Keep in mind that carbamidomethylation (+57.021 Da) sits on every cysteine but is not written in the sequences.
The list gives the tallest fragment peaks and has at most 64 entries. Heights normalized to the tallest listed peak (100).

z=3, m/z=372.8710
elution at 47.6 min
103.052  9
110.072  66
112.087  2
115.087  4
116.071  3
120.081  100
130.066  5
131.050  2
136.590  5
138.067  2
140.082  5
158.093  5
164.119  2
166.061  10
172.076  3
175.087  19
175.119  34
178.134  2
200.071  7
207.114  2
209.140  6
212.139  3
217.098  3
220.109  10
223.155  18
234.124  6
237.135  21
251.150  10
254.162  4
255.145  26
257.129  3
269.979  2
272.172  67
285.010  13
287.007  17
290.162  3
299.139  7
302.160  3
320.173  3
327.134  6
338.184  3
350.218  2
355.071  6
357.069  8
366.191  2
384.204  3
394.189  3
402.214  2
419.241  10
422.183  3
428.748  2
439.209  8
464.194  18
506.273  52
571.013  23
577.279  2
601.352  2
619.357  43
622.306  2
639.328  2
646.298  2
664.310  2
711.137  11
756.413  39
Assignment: NFVHISFPR
Confidence: 0.99
Other candidates: none
Mods: none
Chemical formula: C53H77N15O12
Mass error: +3.2 ppm
Explained intensity: 69%
Bond coverage: 6 of 8
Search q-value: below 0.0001
From protein: DUF3798 domain-containing protein (FUT82_04205, A0A0B7GZD5)
Protein positions: 175-183
Observed mass: 1115.591 Da
Fragment ions: imm(H) = 110.072; imm(R-NH3) = 112.087; imm(F) = 120.081; y2++ = 136.590; y1-NH3+ = 158.093; y1+ = 175.119; int(VH-CO) = 209.140; int(HI-CO) = 223.155; a2+ = 234.124; int(VH) = 237.135; int(HI) = 251.150; y2-H2O+ = 254.162; y2-NH3+ = 255.145; y2+ = 272.172; int(HIS-H2O) = 320.173; int(HIS) = 338.184; int(VHI) = 350.218; int(FVH) = 384.204; y3-NH3+ = 402.214; y3+ = 419.241; y4+ = 506.273; y5-H2O+ = 601.352; y5+ = 619.357; y6+ = 756.413

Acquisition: Experimental condition: material: cell pellet. Digestion of the proteins employed trypsin. Source instrument: Q Exactive.